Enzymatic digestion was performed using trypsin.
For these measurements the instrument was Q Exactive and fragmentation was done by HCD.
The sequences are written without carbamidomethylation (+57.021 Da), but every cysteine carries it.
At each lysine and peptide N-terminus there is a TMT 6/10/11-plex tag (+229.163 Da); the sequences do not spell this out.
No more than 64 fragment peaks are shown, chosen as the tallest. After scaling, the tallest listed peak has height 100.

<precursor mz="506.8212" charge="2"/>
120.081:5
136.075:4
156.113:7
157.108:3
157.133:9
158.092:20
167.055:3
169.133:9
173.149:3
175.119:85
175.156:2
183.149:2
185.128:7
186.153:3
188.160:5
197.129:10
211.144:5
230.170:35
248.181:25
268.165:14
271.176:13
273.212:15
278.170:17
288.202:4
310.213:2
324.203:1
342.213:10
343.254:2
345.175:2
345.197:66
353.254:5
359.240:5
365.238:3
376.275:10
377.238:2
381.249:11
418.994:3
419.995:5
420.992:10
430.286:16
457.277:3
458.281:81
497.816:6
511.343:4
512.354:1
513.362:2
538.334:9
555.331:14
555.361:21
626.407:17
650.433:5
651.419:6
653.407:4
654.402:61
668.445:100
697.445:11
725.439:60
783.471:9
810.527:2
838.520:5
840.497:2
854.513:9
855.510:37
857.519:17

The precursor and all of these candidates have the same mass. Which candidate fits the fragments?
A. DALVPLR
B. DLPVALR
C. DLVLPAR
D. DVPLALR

Candidate B.

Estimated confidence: firm
Fragment ions: 157.108 [y(1)-H2O]; 157.133 [int. AL-CO]; 158.092 [y(1)-NH3]; 169.133 [int. PV-CO]; 175.119 [y(1)]; 183.149 [int. LP-CO]; 185.128 [int. AL]; 197.129 [int. PV]; 211.144 [int. LP]; 230.170 [cleaved tag]; 268.165 [int. PVA]; 271.176 [y(2)-NH3]; 288.202 [y(2)]; 310.213 [int. LPV]; 342.213 [y(3)-NH3]; 345.197 [b(1)]; 359.240 [y(3)]; 381.249 [int. LPVA]; 430.286 [a(2)]; 458.281 [b(2)]; 497.816 [prec-H2O++]; 538.334 [y(5)-NH3]; 555.331 [b(3)]; 555.361 [y(5)]; 626.407 [a(4)]; 651.419 [y(6)-NH3]; 654.402 [b(4)]; 668.445 [y(6)]; 697.445 [a(5)]; 725.439 [b(5)]; 810.527 [a(6)]; 838.520 [b(6)]